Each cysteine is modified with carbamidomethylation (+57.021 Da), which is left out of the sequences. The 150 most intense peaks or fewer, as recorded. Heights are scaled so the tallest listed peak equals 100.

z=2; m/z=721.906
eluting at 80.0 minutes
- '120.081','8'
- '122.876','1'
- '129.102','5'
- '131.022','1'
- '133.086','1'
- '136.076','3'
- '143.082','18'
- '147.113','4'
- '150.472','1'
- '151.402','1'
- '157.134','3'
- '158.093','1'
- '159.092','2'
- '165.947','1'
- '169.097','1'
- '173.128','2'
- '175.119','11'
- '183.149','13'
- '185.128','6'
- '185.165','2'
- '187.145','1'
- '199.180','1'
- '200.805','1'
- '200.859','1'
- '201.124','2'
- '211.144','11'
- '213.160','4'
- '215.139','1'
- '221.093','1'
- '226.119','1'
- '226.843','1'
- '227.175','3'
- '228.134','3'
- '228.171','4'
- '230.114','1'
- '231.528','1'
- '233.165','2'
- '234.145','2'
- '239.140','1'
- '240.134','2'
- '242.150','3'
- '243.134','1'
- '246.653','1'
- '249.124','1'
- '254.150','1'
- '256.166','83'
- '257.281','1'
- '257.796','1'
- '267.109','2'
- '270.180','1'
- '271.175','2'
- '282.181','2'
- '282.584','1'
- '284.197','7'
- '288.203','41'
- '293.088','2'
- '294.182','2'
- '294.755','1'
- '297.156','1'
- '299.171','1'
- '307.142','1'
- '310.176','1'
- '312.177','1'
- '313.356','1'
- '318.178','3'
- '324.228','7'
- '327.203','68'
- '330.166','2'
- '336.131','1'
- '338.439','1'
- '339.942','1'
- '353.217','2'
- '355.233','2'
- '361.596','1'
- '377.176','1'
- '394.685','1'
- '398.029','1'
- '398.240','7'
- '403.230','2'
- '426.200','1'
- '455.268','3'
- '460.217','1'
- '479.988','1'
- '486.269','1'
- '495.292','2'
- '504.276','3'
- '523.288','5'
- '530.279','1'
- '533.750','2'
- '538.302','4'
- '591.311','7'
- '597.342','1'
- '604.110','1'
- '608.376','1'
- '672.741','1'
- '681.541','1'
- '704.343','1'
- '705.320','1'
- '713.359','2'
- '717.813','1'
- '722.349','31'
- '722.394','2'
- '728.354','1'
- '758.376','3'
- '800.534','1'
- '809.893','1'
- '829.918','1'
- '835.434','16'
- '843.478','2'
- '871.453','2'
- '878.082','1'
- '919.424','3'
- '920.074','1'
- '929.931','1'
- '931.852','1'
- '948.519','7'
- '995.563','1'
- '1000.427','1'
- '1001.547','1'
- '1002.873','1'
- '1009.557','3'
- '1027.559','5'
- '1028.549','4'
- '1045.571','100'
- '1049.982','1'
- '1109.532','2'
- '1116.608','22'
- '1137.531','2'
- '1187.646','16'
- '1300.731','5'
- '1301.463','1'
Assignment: [Carbamyl]-VLAAPLLMSTDLR
Est. probability: 0.99
Close rivals: nothing close
Modifications: carbamylation on the N-terminus
Intensity explained: 72%
Backbone bonds with an ion: 11 of 12
Source protein: Alpha-N-acetylgalactosaminidase (NAGA, P17050)
Position in protein: 275-287
Peak annotations:
143.082,b1
157.134,int(LA-CO)
158.093,y1-NH3
169.097,int(AP)
175.119,y1
183.149,int(PL-CO)
185.128,int(LA)
199.180,int(LL-CO)
211.144,int(PL)
227.175,int(LL)
228.171,a2
240.134,int(AAP)
256.166,b2
271.175,y2-NH3
282.181,int(APL)
288.203,y2
324.228,int(PLL)
327.203,b3
330.166,int(TDL)
353.217,int(LAAP)
398.240,b4
403.230,y3
455.268,int(PLLM)
486.269,y4-H2O
495.292,b5
504.276,y4
523.288,y9++
591.311,y5
608.376,b6
704.343,y6-H2O
705.320,y6-NH3
835.434,y7
948.519,y8
1027.559,y9-H2O
1028.549,y9-NH3
1045.571,y9
1116.608,y10
1187.646,y11
1300.731,y12

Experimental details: Material from Homo sapiens was analysed. Conditions of this sample: clinical group: histologically normal; time: adult; material: monocytes; extract: basic reversed-phase peptide fractionation; method: basic reversed-phase fractionation, LTQ Orbitrap Elite; fraction: 06. Acquired with HCD fragmentation.